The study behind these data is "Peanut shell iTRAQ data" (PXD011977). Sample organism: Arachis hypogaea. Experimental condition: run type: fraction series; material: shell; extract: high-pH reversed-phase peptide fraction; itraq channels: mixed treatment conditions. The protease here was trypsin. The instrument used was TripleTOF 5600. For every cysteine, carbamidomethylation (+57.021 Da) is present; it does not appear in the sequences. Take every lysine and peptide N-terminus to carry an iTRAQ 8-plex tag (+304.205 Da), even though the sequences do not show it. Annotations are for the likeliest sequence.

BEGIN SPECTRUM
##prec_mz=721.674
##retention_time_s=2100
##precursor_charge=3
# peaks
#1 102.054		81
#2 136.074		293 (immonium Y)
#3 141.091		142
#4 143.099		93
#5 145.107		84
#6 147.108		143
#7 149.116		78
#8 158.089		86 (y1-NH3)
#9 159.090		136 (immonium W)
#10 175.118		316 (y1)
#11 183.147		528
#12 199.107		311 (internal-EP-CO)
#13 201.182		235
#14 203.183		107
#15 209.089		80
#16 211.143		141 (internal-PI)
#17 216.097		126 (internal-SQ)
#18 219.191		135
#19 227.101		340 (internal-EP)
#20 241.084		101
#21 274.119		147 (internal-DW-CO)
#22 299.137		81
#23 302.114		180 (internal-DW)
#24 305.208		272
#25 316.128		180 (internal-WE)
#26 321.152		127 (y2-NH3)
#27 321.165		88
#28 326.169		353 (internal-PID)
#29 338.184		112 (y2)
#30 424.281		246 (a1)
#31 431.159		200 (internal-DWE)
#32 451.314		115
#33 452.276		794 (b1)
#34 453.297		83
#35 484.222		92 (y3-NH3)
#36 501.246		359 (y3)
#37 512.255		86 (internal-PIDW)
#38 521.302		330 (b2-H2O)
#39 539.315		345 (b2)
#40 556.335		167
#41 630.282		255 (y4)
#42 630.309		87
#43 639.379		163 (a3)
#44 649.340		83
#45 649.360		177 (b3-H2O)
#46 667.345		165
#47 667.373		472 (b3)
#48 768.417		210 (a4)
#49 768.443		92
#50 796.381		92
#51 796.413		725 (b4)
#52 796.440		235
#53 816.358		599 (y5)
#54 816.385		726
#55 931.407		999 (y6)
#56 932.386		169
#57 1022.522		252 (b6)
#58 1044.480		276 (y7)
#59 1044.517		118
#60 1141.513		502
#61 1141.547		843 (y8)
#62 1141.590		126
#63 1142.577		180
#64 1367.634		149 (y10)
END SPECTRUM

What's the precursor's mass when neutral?
2162.000 Da, which is the difference m/z − 1.00728 multiplied by 3.

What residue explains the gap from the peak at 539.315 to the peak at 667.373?
Delta = 128.058; match: glutamine (Q) (residue mass 128.059).

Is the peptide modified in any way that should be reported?
No modification to report.

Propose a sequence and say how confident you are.
FSQEPEPIDWEYYR - almost certain, 99%

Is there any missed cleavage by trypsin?
None were missed.

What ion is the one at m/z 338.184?
m/z 338.184 represents y2, namely the last 2 residues (YR), charge 1+.

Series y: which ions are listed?
y1, y2, y3, y4, y5, y6, y7, y8 and y10.

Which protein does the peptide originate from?
ATP synthase subunit d, mitochondrial (Ahy_A09g041504, A0A444XT34), residues 55 to 68.